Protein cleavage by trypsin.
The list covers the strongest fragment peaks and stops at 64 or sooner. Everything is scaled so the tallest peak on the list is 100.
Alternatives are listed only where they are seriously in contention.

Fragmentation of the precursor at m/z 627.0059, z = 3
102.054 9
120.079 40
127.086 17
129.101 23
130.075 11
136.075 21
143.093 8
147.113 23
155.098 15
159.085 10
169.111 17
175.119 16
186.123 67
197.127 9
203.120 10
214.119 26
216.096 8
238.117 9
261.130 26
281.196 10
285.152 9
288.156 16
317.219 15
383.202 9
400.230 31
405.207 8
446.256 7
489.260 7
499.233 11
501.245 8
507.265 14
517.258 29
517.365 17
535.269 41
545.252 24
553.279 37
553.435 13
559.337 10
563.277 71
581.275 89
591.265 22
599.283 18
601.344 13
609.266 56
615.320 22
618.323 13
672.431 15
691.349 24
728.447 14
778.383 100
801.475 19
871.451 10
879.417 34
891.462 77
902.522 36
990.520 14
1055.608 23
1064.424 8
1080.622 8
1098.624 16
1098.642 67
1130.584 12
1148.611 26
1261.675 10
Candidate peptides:
- NVASFVLGTVISQYPQR | 99%
PTMs: none; Chemical formula: C85H135N23O25; Calculated monoisotopic mass: 1877.9999 Da; Share of listed intensity explained: 34%; Backbone bonds with an ion: 10 of 16; Residues whose order the peaks leave open: N1-V2, S4-V6, G8-T9, Q13-Y14, P15-Q16
Fragment assignments: 120.079 (imm(F)) | 136.075 (imm(Y)) | 175.119 (y1) | 186.123 (a2) | 214.119 (b2) | 285.152 (b3) | 383.202 (y3-NH3) | 400.230 (y3) | 501.245 (b5-H2O) | 618.323 (b6) | 691.349 (y5) | 778.383 (y6) | 871.451 (b9-H2O) | 891.462 (y7) | 990.520 (y8) | 1130.584 (y10-H2O) | 1148.611 (y10) | 1261.675 (y11)